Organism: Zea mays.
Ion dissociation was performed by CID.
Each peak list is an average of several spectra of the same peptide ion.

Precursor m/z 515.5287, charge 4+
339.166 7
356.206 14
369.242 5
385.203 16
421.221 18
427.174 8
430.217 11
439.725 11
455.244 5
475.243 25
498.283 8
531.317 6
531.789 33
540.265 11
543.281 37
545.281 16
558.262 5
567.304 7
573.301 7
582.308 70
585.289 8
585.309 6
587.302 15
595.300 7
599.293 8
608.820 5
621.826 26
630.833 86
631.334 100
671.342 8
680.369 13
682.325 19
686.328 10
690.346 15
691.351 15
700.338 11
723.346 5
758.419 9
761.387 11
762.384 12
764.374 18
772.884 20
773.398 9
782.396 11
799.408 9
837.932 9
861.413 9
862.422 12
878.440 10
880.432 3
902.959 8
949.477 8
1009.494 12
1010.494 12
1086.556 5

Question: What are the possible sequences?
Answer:
- AALELSDVPTLAPSHRPER	almost certain, 99%

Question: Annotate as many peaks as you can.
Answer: y7 (878.44); y7++ (439.73); y8 (949.48); y8++ (475.24); y9++ (531.79); y10++ (582.31); y11++ (630.83); y12++ (680.37); y15++ (837.93); b4 (385.20); b5 (498.28); b6 (585.31); b7 (700.34); b8 (799.41); y5-NH3++ (339.17); y6-NH3 (764.37); y7-NH3 (861.41); y10-H2O++ (573.30); y11-H2O++ (621.83); y14-NH3++ (772.88); b6-H2O (567.30); b7-H2O (682.33); int(LEL) (356.21); y11++ M+1 (631.33); y14-NH3++ M+1 (773.40)

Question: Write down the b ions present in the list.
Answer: b4, b5, b6, b7 and b8.

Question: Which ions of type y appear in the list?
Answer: y7, y8, y9, y10, y11, y12 and y15.